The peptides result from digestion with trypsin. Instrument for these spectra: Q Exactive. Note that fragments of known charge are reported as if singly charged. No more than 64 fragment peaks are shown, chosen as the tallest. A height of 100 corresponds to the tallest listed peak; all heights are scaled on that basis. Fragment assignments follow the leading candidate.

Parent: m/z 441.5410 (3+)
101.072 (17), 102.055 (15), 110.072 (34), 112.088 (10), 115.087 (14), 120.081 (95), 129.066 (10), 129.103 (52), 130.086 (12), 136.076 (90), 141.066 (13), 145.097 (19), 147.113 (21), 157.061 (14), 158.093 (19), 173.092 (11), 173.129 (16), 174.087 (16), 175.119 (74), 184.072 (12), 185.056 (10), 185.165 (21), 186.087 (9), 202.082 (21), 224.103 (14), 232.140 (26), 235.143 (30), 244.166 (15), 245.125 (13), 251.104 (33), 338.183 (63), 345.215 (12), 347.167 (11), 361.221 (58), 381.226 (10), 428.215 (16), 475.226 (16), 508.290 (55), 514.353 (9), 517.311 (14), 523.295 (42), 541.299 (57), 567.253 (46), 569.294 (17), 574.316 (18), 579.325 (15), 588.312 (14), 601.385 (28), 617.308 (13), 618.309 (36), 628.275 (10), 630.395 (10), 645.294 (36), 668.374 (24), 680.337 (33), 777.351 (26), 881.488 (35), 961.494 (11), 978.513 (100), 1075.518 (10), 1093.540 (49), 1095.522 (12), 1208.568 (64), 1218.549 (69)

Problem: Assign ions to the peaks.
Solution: 175.119 y1, 361.221 y3, 508.290 y4, 579.325 y5, 978.513 y8, 1093.540 y9, 1208.568 y10, 158.093 y1-NH3, 245.125 y2-NH3, 961.494 y8-NH3, 202.082 a2, 102.055 immonium E, 112.088 immonium R-NH3, 120.081 immonium F

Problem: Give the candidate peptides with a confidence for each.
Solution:
1) NDDNREAFVSR (0.99)

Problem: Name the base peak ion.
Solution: Assignment for m/z 978.513: y8, i.e. the last 8 residues (NREAFVSR), charge 1+.

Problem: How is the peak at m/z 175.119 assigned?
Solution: The m/z 175.119 peak is y1, meaning the last residue (R), charge 1+.

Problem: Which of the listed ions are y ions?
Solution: y1, y3, y4, y5, y8, y9 and y10.